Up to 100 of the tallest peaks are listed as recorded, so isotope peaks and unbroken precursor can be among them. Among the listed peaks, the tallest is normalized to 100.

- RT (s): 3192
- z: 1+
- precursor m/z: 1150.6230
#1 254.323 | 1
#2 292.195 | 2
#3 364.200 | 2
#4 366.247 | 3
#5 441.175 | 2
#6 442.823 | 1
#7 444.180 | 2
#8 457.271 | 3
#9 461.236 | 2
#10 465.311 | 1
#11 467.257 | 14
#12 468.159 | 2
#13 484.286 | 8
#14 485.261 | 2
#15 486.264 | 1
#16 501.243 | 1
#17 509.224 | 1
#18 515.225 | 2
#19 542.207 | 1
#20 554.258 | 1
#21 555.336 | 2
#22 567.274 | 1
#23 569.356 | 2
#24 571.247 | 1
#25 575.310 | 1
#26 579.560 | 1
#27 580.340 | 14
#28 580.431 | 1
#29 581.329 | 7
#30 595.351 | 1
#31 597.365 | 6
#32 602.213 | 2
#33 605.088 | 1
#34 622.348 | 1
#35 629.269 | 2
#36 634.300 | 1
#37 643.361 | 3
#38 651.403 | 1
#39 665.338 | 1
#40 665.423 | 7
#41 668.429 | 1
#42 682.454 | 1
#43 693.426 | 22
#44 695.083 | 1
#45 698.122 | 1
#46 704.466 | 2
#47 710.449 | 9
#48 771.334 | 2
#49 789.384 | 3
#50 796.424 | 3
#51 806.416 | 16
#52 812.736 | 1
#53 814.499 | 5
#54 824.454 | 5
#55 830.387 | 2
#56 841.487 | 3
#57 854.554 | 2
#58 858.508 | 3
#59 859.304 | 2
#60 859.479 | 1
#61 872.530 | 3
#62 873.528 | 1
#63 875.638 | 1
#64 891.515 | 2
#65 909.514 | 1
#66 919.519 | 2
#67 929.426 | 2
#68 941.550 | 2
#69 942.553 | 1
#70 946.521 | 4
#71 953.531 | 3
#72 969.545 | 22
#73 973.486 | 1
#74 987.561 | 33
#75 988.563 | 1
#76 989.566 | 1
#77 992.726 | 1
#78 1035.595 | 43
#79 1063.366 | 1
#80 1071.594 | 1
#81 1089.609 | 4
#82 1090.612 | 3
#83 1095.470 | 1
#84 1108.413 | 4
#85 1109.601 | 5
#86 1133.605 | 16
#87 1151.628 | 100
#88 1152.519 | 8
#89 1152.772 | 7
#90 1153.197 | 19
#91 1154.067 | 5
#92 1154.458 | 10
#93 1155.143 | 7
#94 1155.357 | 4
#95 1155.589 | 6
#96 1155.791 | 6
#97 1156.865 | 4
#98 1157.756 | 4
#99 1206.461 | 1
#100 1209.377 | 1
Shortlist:
* DVIRLIMQY - 99%
PTMs: none
Monoisotopic mass: 1149.6216 Da
Backbone bonds with an ion: 6 of 8
Taxon: Homo sapiens
Neutral mass: 1149.616 Da
Identified fragments:
y3 +MQY	441.175
y4 +I	554.258
y8	1035.595
b4	484.286
b5 +L	597.365
b6 +I	710.449
b7 +M	841.487
b8 +Q	969.545
y6-NH3	806.416
b4-NH3	467.257
b5-NH3	580.340
b6-NH3	693.426
b7-NH3	824.454
a6	682.454
a8	941.550
int(LIMQ)	486.264
a8 iso1	942.553

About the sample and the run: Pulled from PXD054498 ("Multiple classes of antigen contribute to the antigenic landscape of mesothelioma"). Species sampled: Homo sapiens. Sample details: material: pleural effusion cells; clinical group: epithelioid malignant pleural mesothelioma; extract: HLA class I peptides (W6/32 immunoprecipitation). Which protease was used? None; the peptides were measured undigested. MS used: Bruker Daltonics timsTOF series.